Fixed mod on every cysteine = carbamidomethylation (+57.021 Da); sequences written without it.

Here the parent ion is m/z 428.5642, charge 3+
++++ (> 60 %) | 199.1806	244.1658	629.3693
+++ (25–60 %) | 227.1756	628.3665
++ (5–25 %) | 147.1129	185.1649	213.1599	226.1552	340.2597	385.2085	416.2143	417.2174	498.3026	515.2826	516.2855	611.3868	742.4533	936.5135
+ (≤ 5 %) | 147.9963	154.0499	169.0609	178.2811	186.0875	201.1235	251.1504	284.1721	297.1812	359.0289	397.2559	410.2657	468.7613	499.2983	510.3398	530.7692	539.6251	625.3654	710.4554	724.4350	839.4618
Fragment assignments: 147.1129 [y(1) +K]; 284.1721 [y(2) +H]; 397.2559 [y(3) +L]; 498.3026 [y(4) +T]; 611.3868 [y(5) +I]; 710.4554 [y(6) +V]; 186.0875 [b(2) +GQ]; 169.0609 [b(2)-NH3]
Suggested sequence: GQLDCVITLHK
Match confidence: 90%
Modified residues: only the fixed ones
Elemental formula: C55H94N16O17S
Share of listed intensity explained: 6%
Bonds covered: 7 of 10
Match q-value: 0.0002
Measured neutral mass: 1282.671 Da
Another precursor seems to contribute: LILVGDPK, charge 2, m/z 427.77; its peaks: 227.1756 [b(2)]; 244.1658 [y(2)]; 340.2597 [b(3)]; 416.2143 [y(4)]; 515.2826 [y(5)]; 628.3665 [y(6)]

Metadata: Species listed for the study: Homo sapiens and Mus musculus. The protease used was trypsin. MS instrument: Orbitrap Fusion Lumos | fragmentation: HCD.